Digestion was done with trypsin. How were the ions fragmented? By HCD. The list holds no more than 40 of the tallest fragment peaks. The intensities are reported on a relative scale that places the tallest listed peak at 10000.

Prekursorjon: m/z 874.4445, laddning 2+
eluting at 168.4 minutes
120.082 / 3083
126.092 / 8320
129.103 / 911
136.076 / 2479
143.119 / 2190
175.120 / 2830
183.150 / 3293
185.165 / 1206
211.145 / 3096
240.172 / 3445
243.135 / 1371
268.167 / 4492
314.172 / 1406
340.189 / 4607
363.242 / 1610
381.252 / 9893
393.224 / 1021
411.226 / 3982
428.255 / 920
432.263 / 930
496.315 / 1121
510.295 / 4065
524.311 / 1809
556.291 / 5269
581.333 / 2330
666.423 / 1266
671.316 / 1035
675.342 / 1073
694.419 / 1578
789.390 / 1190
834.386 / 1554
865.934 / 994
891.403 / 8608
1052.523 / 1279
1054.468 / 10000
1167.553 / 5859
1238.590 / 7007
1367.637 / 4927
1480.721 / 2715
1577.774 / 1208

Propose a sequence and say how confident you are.
(+42.01)-KPLEALYGYDYFAR - fairly high; else K(+42.01)PLEALYGYDYFAR - very low

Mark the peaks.
imm. F at 120.082 | imm. Y at 136.076 | a(1) at 143.119 | y(1) at 175.120 | internal PL-CO at 183.150 | internal PL at 211.145 | a(2) at 240.172 | internal LE at 243.135 | b(2) at 268.167 | internal LEA at 314.172 | internal PLE at 340.189 | b(3)-H2O at 363.242 | b(3) at 381.252 | y(3) at 393.224 | internal PLEA at 411.226 | b(4) at 510.295 | internal PLEAL at 524.311 | y(4) at 556.291 | b(5) at 581.333 | a(6) at 666.423 | y(5) at 671.316 | b(6) at 694.419 | y(13)++ at 789.390 | y(6) at 834.386 | parent-NH3++ at 865.934 | y(7) at 891.403 | y(8) at 1054.468 | y(9) at 1167.553 | y(10) at 1238.590 | y(11) at 1367.637 | y(12) at 1480.721 | y(13) at 1577.774

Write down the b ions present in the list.
b2, b3, b4, b5 and b6.

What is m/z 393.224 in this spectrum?
Assignment for m/z 393.224: y(3), i.e. the last 3 residues (FAR), charge 1+.

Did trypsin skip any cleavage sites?
Count: 0.